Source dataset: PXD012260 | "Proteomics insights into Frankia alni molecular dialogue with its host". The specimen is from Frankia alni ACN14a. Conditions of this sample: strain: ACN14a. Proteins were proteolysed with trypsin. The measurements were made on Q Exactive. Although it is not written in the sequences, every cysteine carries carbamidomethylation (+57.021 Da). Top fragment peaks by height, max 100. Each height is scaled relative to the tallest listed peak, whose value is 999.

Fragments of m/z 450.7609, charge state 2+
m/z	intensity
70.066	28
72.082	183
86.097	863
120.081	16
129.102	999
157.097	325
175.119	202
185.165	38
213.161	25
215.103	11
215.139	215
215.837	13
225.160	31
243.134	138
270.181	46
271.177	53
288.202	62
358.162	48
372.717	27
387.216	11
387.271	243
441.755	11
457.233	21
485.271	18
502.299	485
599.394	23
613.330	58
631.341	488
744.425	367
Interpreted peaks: 175.119: y(1) +R | 288.202: y(2) +L | 387.271: y(3) +V | 502.299: y(4) +D | 631.341: y(5) +E | 744.425: y(6) +L | 372.717: y(6)++ | 157.097: b(2) +GV | 270.181: b(3) +L | 271.177: y(2)-NH3 | 485.271: y(4)-NH3 | 129.102: a(2) | 441.755: p-H2O++ | 185.165: VL-CO internal | 213.161: VL internal | 215.103: DV internal | 215.139: LE-CO internal | 243.134: LE internal | 358.162: LED internal | 72.082: immonium V | 86.097: immonium L/I
Match: GVLEDVLR 99%
Molecular formula: C39H69N11O13 | Cleavages seen: 6 of 7 | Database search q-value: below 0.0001 | Protein: ATPase (FRAAL2341, Q0RN99) | Residues the ladder does not order: G1-V2